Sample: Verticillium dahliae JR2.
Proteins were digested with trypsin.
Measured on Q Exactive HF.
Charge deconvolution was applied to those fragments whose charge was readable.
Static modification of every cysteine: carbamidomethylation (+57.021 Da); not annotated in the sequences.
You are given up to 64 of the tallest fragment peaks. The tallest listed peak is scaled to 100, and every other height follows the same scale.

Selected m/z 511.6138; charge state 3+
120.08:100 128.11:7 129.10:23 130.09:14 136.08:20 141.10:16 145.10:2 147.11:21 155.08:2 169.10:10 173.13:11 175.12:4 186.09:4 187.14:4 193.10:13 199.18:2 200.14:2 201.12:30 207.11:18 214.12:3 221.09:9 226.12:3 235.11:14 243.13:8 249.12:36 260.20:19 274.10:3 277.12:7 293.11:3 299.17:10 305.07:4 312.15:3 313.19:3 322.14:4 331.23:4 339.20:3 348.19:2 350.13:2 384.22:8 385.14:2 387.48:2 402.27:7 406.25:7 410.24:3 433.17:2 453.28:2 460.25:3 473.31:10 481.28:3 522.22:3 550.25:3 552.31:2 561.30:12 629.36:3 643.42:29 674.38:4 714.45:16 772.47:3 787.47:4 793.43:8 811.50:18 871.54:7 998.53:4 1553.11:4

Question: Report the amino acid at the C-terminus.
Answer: Lysine, written K.

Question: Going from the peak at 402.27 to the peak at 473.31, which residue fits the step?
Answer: They sit 71.04 apart, and that matches alanine (A) (residue mass 71.04).

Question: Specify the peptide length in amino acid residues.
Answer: 16 residues.

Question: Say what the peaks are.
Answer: y1 +K at 147.11, y2 +L at 260.20, y3 +A at 331.23, y4 +A at 402.27, y5 +A at 473.31, y7 +GL at 643.42, y8 +A at 714.45, y9 +P at 811.50, y9²⁺ at 406.25, b2 +VT at 201.12, b5 +GYE at 550.25, y1-H2O at 129.10, y1-NH3 at 130.09, y13-H2O²⁺ at 629.36, a2 at 173.13, AAA internal at 214.12, PAG internal at 226.12, AGLA internal at 313.19, TGY internal at 322.14, PAGL internal at 339.20, GYE internal at 350.13, PAGLA internal at 410.24, PAGLAA internal at 481.28, imm(Y) at 136.08

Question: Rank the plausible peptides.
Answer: VTGYEATPAGLAAALK
Confidence: near certain
Runners-up: none

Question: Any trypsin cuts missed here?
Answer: No missed cleavages.

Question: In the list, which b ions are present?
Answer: b2 and b5.

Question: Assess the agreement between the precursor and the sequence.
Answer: Calculated m/z 511.6155 implies an error of -3.3 ppm.

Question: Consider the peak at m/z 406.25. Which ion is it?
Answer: The ion at m/z 406.25 is y9²⁺, corresponding to the last 9 residues (PAGLAAALK), charge 2+.